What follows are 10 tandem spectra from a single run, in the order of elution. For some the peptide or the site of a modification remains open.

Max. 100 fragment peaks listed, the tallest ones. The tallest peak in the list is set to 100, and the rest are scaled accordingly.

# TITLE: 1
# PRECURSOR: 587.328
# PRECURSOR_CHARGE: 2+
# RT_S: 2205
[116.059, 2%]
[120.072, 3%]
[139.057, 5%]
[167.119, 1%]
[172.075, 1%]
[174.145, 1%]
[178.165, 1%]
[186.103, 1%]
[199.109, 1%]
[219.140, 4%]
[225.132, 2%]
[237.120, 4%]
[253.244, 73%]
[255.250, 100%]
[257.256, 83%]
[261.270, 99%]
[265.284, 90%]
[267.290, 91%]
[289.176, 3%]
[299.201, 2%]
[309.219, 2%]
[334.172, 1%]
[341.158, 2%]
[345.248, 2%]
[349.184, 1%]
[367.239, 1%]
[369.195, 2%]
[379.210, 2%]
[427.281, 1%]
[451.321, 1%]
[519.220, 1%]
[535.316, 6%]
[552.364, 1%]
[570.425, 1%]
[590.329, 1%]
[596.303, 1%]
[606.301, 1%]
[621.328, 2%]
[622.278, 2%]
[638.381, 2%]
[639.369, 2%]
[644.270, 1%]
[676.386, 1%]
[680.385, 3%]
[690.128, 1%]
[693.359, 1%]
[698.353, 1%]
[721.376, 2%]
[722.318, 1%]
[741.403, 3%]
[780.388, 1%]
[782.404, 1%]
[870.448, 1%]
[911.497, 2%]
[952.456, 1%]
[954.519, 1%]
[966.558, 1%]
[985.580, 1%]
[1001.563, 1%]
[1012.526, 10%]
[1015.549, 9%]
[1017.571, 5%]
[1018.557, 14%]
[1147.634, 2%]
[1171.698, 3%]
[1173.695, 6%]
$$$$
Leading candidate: not identified

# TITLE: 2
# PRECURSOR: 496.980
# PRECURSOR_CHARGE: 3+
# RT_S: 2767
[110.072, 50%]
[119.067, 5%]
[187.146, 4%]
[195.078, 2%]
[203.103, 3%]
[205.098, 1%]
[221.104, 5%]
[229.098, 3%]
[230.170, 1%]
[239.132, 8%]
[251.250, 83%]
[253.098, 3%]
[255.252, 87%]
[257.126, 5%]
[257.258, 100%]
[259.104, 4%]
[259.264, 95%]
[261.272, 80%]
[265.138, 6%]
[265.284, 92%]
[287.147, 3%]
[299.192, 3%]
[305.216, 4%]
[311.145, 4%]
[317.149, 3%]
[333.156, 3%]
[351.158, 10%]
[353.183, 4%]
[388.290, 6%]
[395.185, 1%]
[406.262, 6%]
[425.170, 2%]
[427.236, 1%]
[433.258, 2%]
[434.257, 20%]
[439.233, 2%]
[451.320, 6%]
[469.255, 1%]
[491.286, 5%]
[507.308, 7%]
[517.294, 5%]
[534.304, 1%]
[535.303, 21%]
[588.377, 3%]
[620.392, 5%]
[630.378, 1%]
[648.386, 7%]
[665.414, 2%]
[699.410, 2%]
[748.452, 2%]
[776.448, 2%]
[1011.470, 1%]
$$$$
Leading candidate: [+304.2071]-ETIHPRK[+304.2071]
How sure: 35%
Not ruled out: something else - 65%
Matched peaks:
- 110.07: immonium H
- 305.22: whole tag
- 406.26: a1
- 434.26: b1
- 451.32: y1
- 507.31: a2
- 517.29: b2-18
- 535.30: b2
- 620.39: a3
- 630.38: b3-18
- 648.39: b3

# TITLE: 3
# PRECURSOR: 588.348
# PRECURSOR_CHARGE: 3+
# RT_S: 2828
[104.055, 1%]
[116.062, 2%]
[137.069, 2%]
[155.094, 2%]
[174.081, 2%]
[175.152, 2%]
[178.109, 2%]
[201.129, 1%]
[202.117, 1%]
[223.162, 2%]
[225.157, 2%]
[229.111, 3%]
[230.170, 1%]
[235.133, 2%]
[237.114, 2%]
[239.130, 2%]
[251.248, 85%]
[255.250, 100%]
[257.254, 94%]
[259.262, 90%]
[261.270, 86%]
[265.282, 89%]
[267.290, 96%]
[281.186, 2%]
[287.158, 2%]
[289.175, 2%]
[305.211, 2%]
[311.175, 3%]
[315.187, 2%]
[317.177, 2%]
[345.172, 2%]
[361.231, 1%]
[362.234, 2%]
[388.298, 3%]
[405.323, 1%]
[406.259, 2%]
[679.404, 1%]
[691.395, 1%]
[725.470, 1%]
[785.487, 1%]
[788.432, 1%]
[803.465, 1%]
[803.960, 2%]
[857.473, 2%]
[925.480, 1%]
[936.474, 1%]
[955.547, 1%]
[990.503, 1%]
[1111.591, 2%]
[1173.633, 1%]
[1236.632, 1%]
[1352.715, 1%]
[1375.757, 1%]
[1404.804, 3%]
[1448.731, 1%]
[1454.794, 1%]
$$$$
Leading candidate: none found

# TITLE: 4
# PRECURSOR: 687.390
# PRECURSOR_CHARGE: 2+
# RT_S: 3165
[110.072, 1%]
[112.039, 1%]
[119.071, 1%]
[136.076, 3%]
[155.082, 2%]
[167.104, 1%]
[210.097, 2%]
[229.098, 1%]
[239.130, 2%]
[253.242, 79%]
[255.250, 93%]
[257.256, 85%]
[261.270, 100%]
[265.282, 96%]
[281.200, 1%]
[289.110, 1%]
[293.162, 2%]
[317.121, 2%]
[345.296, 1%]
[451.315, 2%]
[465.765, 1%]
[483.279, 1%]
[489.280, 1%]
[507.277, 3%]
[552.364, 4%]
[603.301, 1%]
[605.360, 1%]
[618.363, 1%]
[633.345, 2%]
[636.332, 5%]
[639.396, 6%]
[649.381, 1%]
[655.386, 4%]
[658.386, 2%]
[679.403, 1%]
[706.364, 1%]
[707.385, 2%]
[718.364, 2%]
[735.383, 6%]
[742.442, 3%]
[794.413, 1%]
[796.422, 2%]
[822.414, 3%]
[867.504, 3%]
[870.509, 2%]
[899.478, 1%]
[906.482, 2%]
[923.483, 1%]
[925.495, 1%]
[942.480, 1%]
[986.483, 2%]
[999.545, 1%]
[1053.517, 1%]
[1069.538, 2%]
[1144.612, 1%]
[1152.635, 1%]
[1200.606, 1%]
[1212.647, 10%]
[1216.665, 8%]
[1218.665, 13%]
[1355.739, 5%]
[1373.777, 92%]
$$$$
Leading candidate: not identified

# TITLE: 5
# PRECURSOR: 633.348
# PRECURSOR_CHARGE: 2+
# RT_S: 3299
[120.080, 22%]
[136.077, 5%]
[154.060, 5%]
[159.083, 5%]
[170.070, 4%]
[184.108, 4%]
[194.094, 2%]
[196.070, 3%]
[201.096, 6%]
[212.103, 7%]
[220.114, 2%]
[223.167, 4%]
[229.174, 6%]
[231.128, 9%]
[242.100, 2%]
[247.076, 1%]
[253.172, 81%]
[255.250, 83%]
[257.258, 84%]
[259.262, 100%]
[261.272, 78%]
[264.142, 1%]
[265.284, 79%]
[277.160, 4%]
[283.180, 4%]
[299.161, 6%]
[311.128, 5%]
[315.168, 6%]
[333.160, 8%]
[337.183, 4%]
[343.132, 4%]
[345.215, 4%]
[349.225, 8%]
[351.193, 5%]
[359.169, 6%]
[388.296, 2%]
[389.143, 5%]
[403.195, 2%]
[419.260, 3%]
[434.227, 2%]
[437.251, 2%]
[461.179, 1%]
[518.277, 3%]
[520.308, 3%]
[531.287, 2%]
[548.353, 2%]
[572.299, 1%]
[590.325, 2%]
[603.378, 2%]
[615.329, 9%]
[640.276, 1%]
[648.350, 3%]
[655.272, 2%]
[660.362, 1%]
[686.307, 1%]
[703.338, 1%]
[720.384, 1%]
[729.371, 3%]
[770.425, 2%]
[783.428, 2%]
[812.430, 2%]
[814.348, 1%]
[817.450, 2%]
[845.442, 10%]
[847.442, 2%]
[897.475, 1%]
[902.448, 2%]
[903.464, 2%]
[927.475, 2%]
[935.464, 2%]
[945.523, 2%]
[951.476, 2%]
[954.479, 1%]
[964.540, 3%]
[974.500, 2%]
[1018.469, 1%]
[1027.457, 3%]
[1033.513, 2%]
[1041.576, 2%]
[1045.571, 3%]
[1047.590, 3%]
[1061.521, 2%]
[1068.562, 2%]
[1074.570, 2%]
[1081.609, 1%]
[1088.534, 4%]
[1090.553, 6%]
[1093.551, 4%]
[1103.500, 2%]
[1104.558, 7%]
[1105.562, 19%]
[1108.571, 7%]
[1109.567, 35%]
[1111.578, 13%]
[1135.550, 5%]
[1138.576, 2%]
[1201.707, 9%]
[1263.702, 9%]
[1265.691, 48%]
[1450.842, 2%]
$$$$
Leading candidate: not identified

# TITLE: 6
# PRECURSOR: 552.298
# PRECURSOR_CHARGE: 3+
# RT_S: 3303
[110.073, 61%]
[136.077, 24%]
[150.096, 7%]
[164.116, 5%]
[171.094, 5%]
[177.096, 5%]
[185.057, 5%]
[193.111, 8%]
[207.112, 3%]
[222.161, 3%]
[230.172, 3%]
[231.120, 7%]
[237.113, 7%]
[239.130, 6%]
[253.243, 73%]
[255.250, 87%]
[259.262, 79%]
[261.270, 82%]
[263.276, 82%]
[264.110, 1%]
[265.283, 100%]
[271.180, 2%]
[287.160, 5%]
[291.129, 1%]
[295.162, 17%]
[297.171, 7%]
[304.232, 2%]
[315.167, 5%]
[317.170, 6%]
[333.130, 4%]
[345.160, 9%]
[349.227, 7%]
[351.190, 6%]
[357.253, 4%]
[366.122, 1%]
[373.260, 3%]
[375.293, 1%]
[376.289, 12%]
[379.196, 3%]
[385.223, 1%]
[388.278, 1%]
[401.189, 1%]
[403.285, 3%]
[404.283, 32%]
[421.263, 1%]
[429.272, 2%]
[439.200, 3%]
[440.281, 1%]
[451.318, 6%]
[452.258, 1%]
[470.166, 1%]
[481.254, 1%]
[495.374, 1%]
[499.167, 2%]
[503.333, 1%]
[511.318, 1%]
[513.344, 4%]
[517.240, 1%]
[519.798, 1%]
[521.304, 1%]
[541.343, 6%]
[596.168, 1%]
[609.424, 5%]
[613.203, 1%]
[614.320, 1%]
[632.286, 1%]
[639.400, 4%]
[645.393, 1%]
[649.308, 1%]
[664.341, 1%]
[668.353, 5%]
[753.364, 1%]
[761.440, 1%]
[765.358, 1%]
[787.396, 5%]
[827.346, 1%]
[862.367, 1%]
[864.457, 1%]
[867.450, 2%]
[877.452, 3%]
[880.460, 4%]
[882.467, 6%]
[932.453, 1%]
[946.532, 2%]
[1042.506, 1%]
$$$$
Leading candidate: [+304.2071]-VHMDDNSTK[+304.2071]
How sure: 30%
Not ruled out: something else - 70%
Matched peaks:
- 110.07: immonium H
- 376.29: a1
- 404.28: b1
- 451.32: y1
- 513.34: a2
- 541.34: b2
- 639.40: y3

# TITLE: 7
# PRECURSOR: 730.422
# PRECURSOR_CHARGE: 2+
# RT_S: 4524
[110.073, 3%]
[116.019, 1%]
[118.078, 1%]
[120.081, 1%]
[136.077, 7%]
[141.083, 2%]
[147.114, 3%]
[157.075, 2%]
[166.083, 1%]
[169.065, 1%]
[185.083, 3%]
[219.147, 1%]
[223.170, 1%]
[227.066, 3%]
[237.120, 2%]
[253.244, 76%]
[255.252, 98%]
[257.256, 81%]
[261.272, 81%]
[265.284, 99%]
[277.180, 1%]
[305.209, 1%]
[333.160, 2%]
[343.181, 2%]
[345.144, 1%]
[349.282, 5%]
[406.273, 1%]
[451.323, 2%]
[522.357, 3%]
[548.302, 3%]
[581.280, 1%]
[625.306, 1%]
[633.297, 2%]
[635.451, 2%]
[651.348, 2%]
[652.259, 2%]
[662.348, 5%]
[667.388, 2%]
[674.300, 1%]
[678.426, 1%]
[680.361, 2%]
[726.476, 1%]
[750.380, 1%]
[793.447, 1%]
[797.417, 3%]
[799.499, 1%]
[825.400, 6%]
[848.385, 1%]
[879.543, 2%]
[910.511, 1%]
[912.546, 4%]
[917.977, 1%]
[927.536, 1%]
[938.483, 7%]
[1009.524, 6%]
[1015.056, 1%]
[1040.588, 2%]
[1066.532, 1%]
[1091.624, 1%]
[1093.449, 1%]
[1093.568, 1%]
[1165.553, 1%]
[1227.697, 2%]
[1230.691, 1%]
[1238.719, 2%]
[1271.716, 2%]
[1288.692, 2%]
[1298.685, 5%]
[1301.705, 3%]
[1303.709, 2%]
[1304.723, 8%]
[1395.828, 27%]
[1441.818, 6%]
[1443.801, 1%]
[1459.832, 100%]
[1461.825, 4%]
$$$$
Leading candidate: [+304.2071]-NENYLAK[+304.2071]
How sure: 45%
Not ruled out: something else - 55%
Matched peaks:
- 136.08: immonium Y
- 451.32: y1
- 522.36: y2
- 548.30: b2
- 635.45: y3
- 662.35: b3
- 825.40: b4
- 912.55: y5
- 938.48: b5
- 1009.52: b6
- 1459.83: precursor

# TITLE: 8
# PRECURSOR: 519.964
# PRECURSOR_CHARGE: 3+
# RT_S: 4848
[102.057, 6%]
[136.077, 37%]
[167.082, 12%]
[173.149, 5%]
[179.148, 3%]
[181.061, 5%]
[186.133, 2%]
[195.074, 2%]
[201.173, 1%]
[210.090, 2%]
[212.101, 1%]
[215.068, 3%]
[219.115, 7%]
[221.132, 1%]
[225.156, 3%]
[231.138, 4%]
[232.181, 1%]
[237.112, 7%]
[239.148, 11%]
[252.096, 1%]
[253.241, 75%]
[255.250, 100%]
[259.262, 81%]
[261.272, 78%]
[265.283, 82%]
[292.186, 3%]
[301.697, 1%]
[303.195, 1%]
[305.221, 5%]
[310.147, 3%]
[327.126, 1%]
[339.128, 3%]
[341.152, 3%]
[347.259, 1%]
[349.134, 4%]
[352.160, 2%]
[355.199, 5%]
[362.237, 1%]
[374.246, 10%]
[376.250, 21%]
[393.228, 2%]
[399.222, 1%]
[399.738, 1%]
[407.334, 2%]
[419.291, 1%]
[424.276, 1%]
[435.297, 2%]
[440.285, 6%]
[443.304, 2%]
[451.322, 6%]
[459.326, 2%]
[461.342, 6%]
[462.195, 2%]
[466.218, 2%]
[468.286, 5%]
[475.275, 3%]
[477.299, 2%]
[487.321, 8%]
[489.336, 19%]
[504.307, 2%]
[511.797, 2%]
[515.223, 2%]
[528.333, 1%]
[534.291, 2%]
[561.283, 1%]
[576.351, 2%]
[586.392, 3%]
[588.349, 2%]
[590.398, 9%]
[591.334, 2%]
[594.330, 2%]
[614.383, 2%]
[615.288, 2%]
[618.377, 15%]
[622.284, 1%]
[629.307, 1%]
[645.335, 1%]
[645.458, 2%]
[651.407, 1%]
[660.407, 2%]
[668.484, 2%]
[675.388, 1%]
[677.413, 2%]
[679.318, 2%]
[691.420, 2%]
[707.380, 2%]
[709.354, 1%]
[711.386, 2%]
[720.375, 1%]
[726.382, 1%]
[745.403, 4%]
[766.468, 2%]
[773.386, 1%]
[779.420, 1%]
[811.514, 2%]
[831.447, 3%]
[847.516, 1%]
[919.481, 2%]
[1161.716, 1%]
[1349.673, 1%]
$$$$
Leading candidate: [+304.2071]-AIEPNDYK[+304.2071]
How sure: 30%
Not ruled out: something else - 70%
Matched peaks:
- 136.08: immonium Y
- 376.25: b1
- 451.32: y1
- 461.34: a2
- 489.34: b2
- 614.38: y2
- 618.38: b3

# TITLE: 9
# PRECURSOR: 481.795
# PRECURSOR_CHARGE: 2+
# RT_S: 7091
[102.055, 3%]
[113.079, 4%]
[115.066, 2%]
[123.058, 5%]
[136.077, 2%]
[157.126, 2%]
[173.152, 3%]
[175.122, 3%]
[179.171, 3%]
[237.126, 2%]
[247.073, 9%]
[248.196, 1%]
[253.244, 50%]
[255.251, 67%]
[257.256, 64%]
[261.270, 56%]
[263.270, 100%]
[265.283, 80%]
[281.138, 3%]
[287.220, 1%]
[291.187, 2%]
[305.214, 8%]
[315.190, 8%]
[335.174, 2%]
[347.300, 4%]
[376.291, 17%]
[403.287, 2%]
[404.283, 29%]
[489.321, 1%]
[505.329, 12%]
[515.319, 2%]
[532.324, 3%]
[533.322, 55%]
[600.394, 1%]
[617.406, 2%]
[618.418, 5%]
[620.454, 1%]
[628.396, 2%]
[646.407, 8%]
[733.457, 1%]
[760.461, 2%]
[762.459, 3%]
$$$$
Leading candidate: unknown

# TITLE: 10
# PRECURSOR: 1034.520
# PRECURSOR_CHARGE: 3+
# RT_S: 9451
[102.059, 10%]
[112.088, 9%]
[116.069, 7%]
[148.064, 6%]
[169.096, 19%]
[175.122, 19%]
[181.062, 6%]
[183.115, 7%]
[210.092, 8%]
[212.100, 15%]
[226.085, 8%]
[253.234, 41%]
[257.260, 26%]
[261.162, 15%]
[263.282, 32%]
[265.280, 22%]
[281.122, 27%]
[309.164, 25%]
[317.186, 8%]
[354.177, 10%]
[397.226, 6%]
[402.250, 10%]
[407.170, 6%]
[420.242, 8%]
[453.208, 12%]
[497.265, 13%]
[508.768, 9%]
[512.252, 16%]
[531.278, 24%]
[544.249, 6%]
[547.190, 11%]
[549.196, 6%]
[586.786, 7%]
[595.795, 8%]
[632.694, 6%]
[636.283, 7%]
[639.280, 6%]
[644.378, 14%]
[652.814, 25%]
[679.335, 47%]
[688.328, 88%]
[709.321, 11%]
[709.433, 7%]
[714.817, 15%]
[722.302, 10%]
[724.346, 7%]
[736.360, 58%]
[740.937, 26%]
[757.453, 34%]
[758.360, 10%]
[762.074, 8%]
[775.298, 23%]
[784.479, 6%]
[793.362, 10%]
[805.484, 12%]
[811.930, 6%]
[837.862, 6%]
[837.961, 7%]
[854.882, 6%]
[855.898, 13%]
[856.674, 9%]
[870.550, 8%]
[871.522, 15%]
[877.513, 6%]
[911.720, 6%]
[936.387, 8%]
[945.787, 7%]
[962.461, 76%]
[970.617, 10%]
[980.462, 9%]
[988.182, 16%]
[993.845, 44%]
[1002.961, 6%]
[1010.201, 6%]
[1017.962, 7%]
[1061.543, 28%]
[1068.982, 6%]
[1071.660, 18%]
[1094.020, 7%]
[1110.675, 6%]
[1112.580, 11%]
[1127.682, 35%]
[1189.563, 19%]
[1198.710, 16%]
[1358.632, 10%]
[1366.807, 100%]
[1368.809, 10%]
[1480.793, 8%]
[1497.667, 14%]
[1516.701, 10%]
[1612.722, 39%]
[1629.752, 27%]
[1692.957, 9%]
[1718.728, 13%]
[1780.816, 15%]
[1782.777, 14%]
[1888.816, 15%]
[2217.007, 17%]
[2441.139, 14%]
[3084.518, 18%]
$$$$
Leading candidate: unidentified

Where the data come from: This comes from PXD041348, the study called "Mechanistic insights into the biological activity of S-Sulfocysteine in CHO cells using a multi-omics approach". The sample was prepared from Cricetulus griseus. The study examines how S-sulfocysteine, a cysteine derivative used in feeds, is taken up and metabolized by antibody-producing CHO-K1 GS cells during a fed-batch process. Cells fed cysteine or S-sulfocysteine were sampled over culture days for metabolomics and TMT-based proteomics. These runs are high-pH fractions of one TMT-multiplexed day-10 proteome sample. Recorded for this sample: run type: fraction series; strain: CHO-K1 GS; material: cells; extract: tryptic peptides, high pH reversed-phase fraction; fraction: fraction 2. Protease for the digest: trypsin. Acquisition instrument: timsTOF Pro.